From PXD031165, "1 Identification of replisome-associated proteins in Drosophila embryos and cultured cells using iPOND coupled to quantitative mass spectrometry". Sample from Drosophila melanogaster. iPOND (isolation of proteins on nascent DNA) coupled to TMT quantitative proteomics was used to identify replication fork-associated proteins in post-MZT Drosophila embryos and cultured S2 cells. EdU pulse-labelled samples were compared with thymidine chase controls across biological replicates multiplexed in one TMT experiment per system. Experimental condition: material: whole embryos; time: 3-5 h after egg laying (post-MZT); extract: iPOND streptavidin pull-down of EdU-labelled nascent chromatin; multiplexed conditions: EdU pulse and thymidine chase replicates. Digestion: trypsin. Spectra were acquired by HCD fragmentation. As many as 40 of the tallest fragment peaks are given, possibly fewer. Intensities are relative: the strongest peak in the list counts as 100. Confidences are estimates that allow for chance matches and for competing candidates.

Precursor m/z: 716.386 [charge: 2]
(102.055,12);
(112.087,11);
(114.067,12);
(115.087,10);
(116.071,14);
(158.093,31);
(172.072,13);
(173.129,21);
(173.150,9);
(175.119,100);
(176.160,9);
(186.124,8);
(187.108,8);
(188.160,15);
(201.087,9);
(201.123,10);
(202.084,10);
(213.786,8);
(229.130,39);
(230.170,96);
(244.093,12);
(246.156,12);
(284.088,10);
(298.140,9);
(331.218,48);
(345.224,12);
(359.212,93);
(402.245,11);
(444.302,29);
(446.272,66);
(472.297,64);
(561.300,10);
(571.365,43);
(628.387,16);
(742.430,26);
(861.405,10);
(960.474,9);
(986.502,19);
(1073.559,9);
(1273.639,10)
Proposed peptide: [TMT6plex]-EIVGNEDTVAR
Reliability: 99%
Modified residues: a TMT 6/10/11-plex tag on the N-terminus; Theoretical neutral mass: 1430.7568 Da; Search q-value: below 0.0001
Interpreted peaks: 102.055 = imm. E | 112.087 = imm. R-NH3 | 158.093 = y1-NH3+ | 172.072 = internal GN | 173.129 = internal TV-CO | 175.119 = y1+ | 201.123 = internal TV | 229.130 = y2-NH3+ | 230.170 = whole tag | 244.093 = internal NE | 246.156 = y2+ | 331.218 = a1+ | 345.224 = y3+ | 359.212 = b1+ | 444.302 = a2+ | 446.272 = y4+ | 472.297 = b2+ | 561.300 = y5+ | 571.365 = b3+ | 628.387 = b4+ | 742.430 = b5+ | 861.405 = y8+ | 960.474 = y9+ | 986.502 = b7+ | 1073.559 = y10+